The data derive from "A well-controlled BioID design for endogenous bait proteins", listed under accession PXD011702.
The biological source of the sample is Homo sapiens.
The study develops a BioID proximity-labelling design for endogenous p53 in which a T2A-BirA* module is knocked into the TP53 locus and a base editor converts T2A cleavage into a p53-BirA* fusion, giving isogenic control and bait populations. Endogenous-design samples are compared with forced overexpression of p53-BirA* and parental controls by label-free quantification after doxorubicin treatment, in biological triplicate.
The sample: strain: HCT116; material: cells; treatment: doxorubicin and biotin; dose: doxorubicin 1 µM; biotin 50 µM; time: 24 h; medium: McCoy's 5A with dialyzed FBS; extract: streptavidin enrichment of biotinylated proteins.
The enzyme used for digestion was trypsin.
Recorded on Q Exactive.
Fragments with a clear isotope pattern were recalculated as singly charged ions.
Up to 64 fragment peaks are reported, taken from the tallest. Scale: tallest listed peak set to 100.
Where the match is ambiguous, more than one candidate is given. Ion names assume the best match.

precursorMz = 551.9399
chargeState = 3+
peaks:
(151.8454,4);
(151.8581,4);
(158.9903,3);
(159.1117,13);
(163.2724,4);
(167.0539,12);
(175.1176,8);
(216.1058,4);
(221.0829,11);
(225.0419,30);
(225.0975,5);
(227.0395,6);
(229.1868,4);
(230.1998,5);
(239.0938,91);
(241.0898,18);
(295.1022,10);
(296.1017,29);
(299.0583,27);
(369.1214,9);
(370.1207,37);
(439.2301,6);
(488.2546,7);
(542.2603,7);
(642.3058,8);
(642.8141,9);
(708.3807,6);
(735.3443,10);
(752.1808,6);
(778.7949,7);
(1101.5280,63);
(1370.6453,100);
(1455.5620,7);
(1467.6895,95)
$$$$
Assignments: 175.12 is y1 | 488.25 is y4 | 642.31 is y11^2+ | 1370.65 is y12 | 1467.69 is y13 | 542.26 is b6 | 159.11 is a2
Suggested sequence: SVPSGNRPQQDQQGR (possible)